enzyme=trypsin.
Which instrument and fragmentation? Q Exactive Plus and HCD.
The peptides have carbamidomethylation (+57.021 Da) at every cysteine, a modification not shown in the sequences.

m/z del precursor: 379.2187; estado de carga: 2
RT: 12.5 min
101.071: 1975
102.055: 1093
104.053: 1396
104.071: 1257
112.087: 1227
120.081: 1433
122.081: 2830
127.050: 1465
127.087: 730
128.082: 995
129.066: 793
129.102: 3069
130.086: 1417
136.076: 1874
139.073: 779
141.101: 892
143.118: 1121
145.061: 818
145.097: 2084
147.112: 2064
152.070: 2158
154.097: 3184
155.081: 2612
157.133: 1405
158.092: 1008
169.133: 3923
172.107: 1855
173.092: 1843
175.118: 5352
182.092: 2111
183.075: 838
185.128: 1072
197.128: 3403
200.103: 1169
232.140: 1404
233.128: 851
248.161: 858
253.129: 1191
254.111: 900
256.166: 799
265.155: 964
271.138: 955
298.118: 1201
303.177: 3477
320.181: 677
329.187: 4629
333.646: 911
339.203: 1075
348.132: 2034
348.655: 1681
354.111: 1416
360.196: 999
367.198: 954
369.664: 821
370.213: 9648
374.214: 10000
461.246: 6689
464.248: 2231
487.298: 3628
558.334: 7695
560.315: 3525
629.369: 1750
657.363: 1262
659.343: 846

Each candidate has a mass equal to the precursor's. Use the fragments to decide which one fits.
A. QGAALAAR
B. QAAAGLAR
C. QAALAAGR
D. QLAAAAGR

Best fit: C

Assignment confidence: 99%
Fragment ions: {"a1": 101.07, "imm. R-NH3": 112.09, "internal AG": 129.07, "internal AL-CO": 157.13, "y1-NH3": 158.09, "a2": 172.11, "y1": 175.12, "b2-H2O": 182.09, "b2-NH3": 183.08, "internal AL": 185.13, "b2": 200.10, "y2": 232.14, "b3-H2O": 253.13, "b3-NH3": 254.11, "internal AAL": 256.17, "b3": 271.14, "y3": 303.18, "b4-NH3": 367.20, "precursor-H2O++": 370.21, "y4": 374.21, "y5": 487.30, "y6": 558.33, "y7": 629.37}